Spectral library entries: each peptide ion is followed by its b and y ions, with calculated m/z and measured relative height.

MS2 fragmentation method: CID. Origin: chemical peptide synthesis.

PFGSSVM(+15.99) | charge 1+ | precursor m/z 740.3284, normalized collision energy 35
(643.276 12) [y6+]
(575.282 100) [b6+]
(496.207 20) [y5+]
(476.214 20) [b5+]
(439.186 12) [y4+]
(389.182 36) [b4+]
(352.154 5) [y3+]
(302.150 12) [b3+]
(265.122 8) [y2+]
(245.128 5) [b2+]

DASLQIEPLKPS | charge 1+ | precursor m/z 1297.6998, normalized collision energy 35
(1192.657 34) [b11+]
(1182.673 97) [y11+]
(1111.636 17) [y10+]
(1095.604 18) [b10+]
(1024.604 11) [y9+]
(967.509 46) [b9+]
(911.520 6) [y8+]
(854.425 13) [b8+]
(783.461 10) [y7+]
(757.373 50) [b7+]
(670.377 16) [y6+]
(628.330 22) [b6+]
(541.334 100) [y5+]
(515.246 10) [b5+]
(387.187 2) [b4+]

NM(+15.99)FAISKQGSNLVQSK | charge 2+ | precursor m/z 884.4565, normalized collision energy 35
(1534.768 8) [b14+]
(1506.828 10) [y14+]
(1406.710 19) [b13+]
(1359.759 18) [y13+]
(1307.641 8) [b12+]
(1288.722 33) [y12+]
(1194.557 5) [b11+]
(1175.638 100) [y11+]
(1088.606 30) [y10+]
(1080.514 3) [b10+]
(993.482 4) [b9+]
(960.511 36) [y9+]
(936.461 14) [b8+]
(832.452 48) [y8+]
(827.435 7) [y15++]
(811.404 4) [b15++]
(808.402 6) [b7+]
(775.431 10) [y7+]
(767.888 3) [b14++]
(753.917 29) [y14++]
(703.858 2) [b13++]
(688.399 9) [y6+]
(680.307 14) [b6+]
(654.324 6) [b12++]
(644.865 4) [y12++]
(597.782 4) [b11++]
(593.275 14) [b5+]
(588.323 3) [y11++]
(574.356 9) [y5+]
(480.191 31) [b4+]
(468.734 1) [b8++]
(461.272 14) [y4+]
(416.730 8) [y8++]
(409.154 16) [b3+]
(362.203 14) [y3+]
(262.086 6) [b2+]

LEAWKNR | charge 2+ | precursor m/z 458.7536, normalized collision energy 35
(803.416 7) [y6+]
(742.388 3) [b6+]
(674.373 99) [y5+]
(628.345 2) [b5+]
(603.336 42) [y4+]
(500.250 6) [b4+]
(417.257 39) [y3+]
(402.212 34) [y6++]
(337.690 100) [y5++]
(314.171 14) [b3+]
(302.172 6) [y4++]
(289.162 16) [y2+]
(243.134 37) [b2+]
(175.119 4) [y1+]

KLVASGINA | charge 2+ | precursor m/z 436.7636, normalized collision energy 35
(783.472 25) [b8+]
(669.429 98) [b7+]
(631.341 8) [y7+]
(556.345 18) [b6+]
(532.273 39) [y6+]
(499.324 32) [b5+]
(461.235 21) [y5+]
(412.292 37) [b4+]
(392.240 100) [b8++]
(374.203 18) [y4+]
(341.255 46) [b3+]
(335.218 14) [b7++]
(317.182 2) [y3+]
(242.186 7) [b2+]
(204.098 45) [y2+]

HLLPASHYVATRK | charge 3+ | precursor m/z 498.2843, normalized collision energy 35
(874.489 1) [y7+]
(756.415 6) [b7+]
(737.430 29) [y6+]
(678.393 35) [y12++]
(673.870 8) [b12++]
(621.851 100) [y11++]
(619.356 12) [b6+]
(574.367 39) [y5+]
(565.309 47) [y10++]
(545.296 5) [b10++]
(532.324 4) [b5+]
(516.783 2) [y9++]
(509.777 4) [b9++]
(481.264 16) [y8++]
(475.299 26) [y4+]
(461.287 9) [b4+]
(460.243 39) [b8++]
(437.748 7) [y7++]
(404.262 5) [y3+]
(378.711 49) [b7++]
(369.219 18) [y6++]
(364.234 21) [b3+]
(303.214 2) [y2+]
(251.150 29) [b2+]

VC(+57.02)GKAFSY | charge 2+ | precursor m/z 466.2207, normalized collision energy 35
(832.366 23) [y7+]
(750.360 18) [b7+]
(672.335 100) [y6+]
(663.328 14) [b6+]
(615.314 3) [y5+]
(516.260 2) [b5+]
(445.223 1) [b4+]
(416.687 46) [y7++]
(375.684 2) [b7++]
(317.128 2) [b3+]
(269.113 12) [y2+]
(260.106 30) [b2+]
(223.115 2) [b4++]
(182.081 13) [y1+]

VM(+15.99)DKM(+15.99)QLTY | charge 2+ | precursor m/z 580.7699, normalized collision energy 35
(979.459 6) [b8+]
(914.429 16) [y7+]
(878.411 41) [b7+]
(799.402 2) [y6+]
(765.327 7) [b6+]
(637.268 4) [b5+]
(531.236 6) [y8++]
(524.271 3) [y4+]
(490.233 100) [b4+]
(439.709 10) [b7++]
(400.205 1) [y6++]
(396.213 2) [y3+]
(383.167 2) [b6++]
(362.138 3) [b3+]
(283.129 26) [y2+]
(247.111 5) [b2+]
(182.081 5) [y1+]

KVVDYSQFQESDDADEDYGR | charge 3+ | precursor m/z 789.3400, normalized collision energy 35
(1399.524 1) [y12+]
(1271.466 7) [y11+]
(1224.589 6) [b10+]
(1142.423 17) [y10+]
(1119.459 2) [y19++]
(1096.451 10) [b19++]
(1095.547 8) [b9+]
(1069.925 3) [y18++]
(1067.940 8) [b18++]
(1055.391 19) [y9+]
(1020.391 12) [y17++]
(986.408 6) [b17++]
(967.488 11) [b8+]
(962.877 5) [y16++]
(940.364 16) [y8+]
(928.895 9) [b16++]
(881.345 14) [y15++]
(864.373 15) [b15++]
(837.829 2) [y14++]
(825.337 15) [y7+]
(820.420 14) [b7+]
(806.860 6) [b14++]
(773.800 12) [y13++]
(771.341 100) [b13++]
(754.300 39) [y6+]
(713.828 32) [b12++]
(700.266 14) [y12++]
(692.361 8) [b6+]
(656.314 18) [b11++]
(639.273 21) [y5+]
(636.237 4) [y11++]
(612.798 11) [b10++]
(605.329 16) [b5+]
(571.715 11) [y10++]
(548.277 5) [b9++]
(528.199 3) [y9++]
(510.231 12) [y4+]
(484.248 3) [b8++]
(470.686 5) [y8++]
(442.266 7) [b4+]
(413.172 3) [y7++]
(410.714 2) [b7++]
(395.204 7) [y3+]
(327.239 6) [b3+]
(232.140 2) [y2+]

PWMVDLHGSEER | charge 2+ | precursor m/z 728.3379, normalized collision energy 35
(1358.616 4) [y11+]
(1281.557 14) [b11+]
(1172.536 77) [y10+]
(1152.514 31) [b10+]
(1041.496 66) [y9+]
(1023.472 3) [b9+]
(942.428 90) [y8+]
(936.440 10) [b8+]
(879.418 46) [b7+]
(827.401 66) [y7+]
(742.359 10) [b6+]
(714.317 100) [y6+]
(679.812 41) [y11++]
(641.282 4) [b11++]
(629.275 43) [b5+]
(586.772 31) [y10++]
(577.258 77) [y5+]
(521.252 7) [y9++]
(520.236 13) [y4+]
(514.248 19) [b4+]
(512.239 3) [b9++]
(471.717 4) [y8++]
(468.723 3) [b8++]
(440.213 1) [b7++]
(433.204 9) [y3+]
(415.180 43) [b3+]
(414.204 6) [y7++]
(357.662 3) [y6++]
(304.162 24) [y2+]
(284.139 41) [b2+]

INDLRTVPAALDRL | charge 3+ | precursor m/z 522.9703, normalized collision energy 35
(812.462 37) [b7+]
(755.441 52) [y7+]
(727.410 16) [y13++]
(718.404 4) [b13++]
(713.394 3) [b6+]
(670.388 31) [y12++]
(658.388 5) [y6+]
(612.346 8) [b5+]
(587.351 11) [y5+]
(582.840 4) [b11++]
(556.333 3) [y10++]
(516.314 6) [y4+]
(490.780 5) [b9++]
(478.282 2) [y9++]
(456.245 2) [b4+]
(455.261 5) [b8++]
(427.758 3) [y8++]
(406.735 26) [b7++]
(403.230 6) [y3+]
(378.224 100) [y7++]
(357.201 2) [b6++]
(343.161 2) [b3+]
(288.203 1) [y2+]
(228.134 3) [b2+]

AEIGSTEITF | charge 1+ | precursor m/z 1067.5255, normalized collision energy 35
(902.447 76) [b9+]
(867.446 28) [y8+]
(801.399 100) [b8+]
(754.362 7) [y7+]
(697.340 3) [y6+]
(688.315 48) [b7+]
(610.308 3) [y5+]
(559.272 8) [b6+]
(509.261 2) [y4+]
(458.225 2) [b5+]
(371.193 2) [b4+]
(314.171 1) [b3+]

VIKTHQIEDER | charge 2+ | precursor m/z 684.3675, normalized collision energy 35
(1193.616 7) [b10+]
(1155.575 12) [y9+]
(1064.573 100) [b9+]
(1027.480 61) [y8+]
(949.547 9) [b8+]
(926.433 46) [y7+]
(820.504 9) [b7+]
(789.374 23) [y6+]
(707.420 8) [b6+]
(661.315 20) [y5+]
(634.833 10) [y10++]
(579.361 10) [b5+]
(578.291 72) [y9++]
(548.231 9) [y4+]
(514.244 8) [y8++]
(463.720 3) [y7++]
(442.302 14) [b4+]
(419.188 8) [y3+]
(341.255 6) [b3+]
(304.162 95) [y2+]
(213.160 1) [b2+]